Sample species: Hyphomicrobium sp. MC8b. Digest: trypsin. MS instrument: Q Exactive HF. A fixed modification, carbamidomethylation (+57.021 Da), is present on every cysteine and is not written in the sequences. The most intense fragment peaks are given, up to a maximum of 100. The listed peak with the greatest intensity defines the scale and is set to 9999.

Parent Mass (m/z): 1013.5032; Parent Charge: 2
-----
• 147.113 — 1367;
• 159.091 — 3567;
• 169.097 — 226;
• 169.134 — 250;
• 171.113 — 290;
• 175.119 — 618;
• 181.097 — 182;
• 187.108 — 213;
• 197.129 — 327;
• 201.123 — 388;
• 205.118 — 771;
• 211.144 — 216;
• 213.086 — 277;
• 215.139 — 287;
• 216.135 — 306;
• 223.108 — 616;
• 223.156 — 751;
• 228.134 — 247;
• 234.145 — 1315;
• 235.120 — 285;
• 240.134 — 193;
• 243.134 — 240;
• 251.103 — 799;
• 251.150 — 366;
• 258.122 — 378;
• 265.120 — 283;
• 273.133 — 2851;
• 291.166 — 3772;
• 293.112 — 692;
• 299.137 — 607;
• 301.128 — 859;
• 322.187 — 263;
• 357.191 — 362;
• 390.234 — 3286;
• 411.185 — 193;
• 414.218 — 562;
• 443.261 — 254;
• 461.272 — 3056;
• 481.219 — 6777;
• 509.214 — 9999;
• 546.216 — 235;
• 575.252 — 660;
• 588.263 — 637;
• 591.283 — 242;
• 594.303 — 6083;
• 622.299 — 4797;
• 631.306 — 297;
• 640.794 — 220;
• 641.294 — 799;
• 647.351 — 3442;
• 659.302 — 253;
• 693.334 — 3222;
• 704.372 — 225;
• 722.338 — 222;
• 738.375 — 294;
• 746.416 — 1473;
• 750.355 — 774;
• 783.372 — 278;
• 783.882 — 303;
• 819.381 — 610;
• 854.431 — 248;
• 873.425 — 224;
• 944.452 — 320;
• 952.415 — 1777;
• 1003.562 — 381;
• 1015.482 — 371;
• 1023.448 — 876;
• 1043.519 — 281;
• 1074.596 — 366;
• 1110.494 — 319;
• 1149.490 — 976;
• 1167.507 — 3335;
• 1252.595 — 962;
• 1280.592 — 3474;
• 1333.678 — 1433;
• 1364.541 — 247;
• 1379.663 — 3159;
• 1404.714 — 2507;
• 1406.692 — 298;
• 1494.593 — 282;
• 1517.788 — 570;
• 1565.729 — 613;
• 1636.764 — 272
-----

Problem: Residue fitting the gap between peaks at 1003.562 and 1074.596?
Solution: The separation is 71.034, consistent with alanine (A) at residue mass 71.037.

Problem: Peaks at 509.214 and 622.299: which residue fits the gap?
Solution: Gap: 113.085 | Match: leucine or isoleucine (L/I) | Residue mass: 113.084

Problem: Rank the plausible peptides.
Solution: [Gln->pyro-Glu]-QPYHIAGSDASGIVWAVGSK
Confidence: 99%

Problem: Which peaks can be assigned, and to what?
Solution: y1 = 147.113, y2 = 234.145, y3 = 291.166, y4 = 390.234, y5 = 461.272, y6 = 647.351, y7 = 746.416, y10 = 1003.562, y11 = 1074.596, y14 = 1333.678, y15 = 1404.714, y16 = 1517.788, b4 = 509.214, b5 = 622.299, b6 = 693.334, b7 = 750.355, b9 = 952.415, b10 = 1023.448, b11 = 1110.494, b12 = 1167.507, b13 = 1280.592, b13++ = 640.794, b14 = 1379.663, b15 = 1565.729, b15++ = 783.372, b16 = 1636.764, y2-H2O = 216.135, y5-H2O = 443.261, b8-H2O = 819.381, b12-H2O = 1149.490, b12-H2O++ = 575.252, a2 = 181.097, a4 = 481.219, a5 = 594.303, a13 = 1252.595, internal GI = 171.113, internal HI-CO = 223.156, internal AVG = 228.134, internal HI = 251.150, internal WA = 258.122, internal YH-CO = 273.133, internal YH = 301.128, internal HIA = 322.187, internal VWA = 357.191, immonium W = 159.091

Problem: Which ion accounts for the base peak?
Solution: Peak at m/z 509.214, assigned b4: the first 4 residues (QPYH), charge 1+.

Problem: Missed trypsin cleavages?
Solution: Zero missed sites.

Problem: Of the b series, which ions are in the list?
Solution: b4, b5, b6, b7, b9, b10, b11, b12, b13, b14, b15 and b16.